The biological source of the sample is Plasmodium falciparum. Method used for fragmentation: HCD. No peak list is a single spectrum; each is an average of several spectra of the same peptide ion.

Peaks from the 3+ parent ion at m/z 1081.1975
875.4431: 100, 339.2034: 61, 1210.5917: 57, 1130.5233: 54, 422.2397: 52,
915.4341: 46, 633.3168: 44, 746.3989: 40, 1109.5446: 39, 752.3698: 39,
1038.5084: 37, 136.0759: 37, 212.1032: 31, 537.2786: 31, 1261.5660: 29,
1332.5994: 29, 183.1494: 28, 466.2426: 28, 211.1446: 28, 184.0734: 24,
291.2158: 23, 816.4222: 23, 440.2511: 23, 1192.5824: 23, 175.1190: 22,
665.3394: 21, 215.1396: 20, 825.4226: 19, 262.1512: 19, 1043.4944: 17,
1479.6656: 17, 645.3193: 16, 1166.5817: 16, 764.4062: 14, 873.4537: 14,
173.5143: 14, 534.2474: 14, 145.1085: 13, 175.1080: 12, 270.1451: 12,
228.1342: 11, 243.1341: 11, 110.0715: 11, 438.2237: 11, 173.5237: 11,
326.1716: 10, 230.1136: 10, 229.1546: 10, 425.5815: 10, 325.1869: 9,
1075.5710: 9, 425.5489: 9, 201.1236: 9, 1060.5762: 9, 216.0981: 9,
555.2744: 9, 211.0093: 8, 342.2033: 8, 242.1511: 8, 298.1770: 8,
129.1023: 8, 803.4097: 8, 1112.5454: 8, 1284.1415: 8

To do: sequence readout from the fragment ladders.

Taking the precursor at m/z 1081.1975 with its charge of 3+, we get a neutral mass of 3240.571 Da.

y series, reading in from the C-terminus, initial value water plus a proton (19.018):
y1 175.1190: +156.1012 = R
y2 262.1512: +87.0322 = S
y4 466.2426: +204.0914 = a mass that would fit F + G
y5 537.2786: +71.0360 = A
y6 665.3394: +128.0608 = Q
y7 752.3698: +87.0304 = S
y8 915.4341: +163.0643 = Y
y9 1043.4944: +128.0603 = Q
y10 1130.5233: +87.0289 = S
y11 1261.5660: +131.0427 = M
y12 1332.5994: +71.0334 = A
y13 1479.6656: +147.0662 = F
Last y ion to whole peptide (MH+): 1761.91 = an open gap

b fragments, read from the N-terminus, starting with one proton (1.007):
b(n) 534.2474: +533.2401 = an open gap
b(n) 633.3168: +99.0694 = V
b(n) 746.3989: +113.0821 = L/I
b(n) 875.4431: +129.0442 = E
b(n) 1038.5084: +163.0653 = Y
b(n) 1109.5446: +71.0362 = A
b(n) 1210.5917: +101.0471 = T

b 1210.5917 plus y 1479.6656 differs from the neutral mass plus two protons by 552.33 = an open gap

Partial sequence: [533.2401 Da]VLEYAT[552.33 Da]FAMSQYSQA[204.0914 Da]SR. Each L may be isoleucine.

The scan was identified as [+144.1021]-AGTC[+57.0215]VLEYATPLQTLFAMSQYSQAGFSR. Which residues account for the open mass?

Gap 533.2401 -> [+144.1021]-AGTC[+57.0215] (533.239)
Gap 552.33 -> PLQTL (552.327)
Gap 204.0914 -> GF (204.090)
Its calculated mass is 3240.571 Da, and the precursor gives 3240.571.

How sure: near certain
What each peak is: 136.08: imm Y; 145.11: cleaved tag; 175.12: y1; 183.15: PL-CO internal; 211.14: PL internal; 212.10: QT-H2O internal; 215.14: TL internal; 216.10: SQ internal; 230.11: QT internal; 242.15: LQ internal; 243.13: LE internal; 262.15: y2; 270.15: ATP internal; 339.20: PLQ internal; 342.20: VLE internal; 440.25: TPLQ internal; 466.24: y4; 534.25: b4; 537.28: y5; 633.32: b5; 665.34: y6; 746.40: b6; 752.37: y7; 875.44: b7; 915.43: y8; 1038.51: b8; 1043.49: y9; 1109.54: b9; 1130.52: y10; 1192.58: b10-H2O; 1210.59: b10; 1261.57: y11; 1332.60: y12; 1479.67: y13